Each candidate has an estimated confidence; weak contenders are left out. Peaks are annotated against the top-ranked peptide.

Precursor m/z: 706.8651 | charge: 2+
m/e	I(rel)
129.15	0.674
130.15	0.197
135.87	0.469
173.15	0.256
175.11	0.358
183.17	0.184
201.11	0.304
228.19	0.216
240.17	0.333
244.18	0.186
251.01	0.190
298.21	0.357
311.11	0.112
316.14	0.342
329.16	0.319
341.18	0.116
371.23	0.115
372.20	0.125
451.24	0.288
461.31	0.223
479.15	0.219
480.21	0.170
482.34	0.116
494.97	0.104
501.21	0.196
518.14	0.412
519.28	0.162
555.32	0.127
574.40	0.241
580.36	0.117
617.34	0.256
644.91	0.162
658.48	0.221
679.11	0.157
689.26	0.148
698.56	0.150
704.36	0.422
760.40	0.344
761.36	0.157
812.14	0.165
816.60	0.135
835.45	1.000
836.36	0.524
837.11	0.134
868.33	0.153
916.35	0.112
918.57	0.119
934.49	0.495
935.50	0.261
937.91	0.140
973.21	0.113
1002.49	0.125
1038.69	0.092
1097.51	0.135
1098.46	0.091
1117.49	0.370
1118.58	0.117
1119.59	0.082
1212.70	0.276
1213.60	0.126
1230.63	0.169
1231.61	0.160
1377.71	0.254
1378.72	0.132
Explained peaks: 175.11 y1, 518.14 y4, 617.34 y5, 704.36 y6, 835.45 y7, 934.49 y8, 1097.51 y9, 1212.70 y10, 201.11 b2, 316.14 b3, 479.15 b4, 501.21 y4-17, 183.17 b2-18, 298.21 b3-18, 173.15 a2, 451.24 a4, 135.87 immonium Y, 519.28 y4 iso1, 836.36 y7 iso1, 935.50 y8 iso1, 1098.46 y9 iso1, 1213.60 y10 iso1
Candidate sequences:
  VTDYVMSVPFVR - almost certain
Mass error: -0.9 ppm
Cleavages seen: 8 of 11
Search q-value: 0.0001
Precursor neutral mass: 1411.716 Da
Order not fixed by the main ion series: V1-T2, P9-V11

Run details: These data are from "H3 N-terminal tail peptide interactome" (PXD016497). organism=Xenopus laevis. Experimental condition: material: egg extract; extract: biotinylated H3.3 N-terminal tail peptide pull-down, streptavidin beads. The peptides come from proteins digested with trypsin. The instrument was Orbitrap Fusion, and the fragmentation method was HCD. Low-resolution MS/MS; allow 0.5 m/z on fragment masses.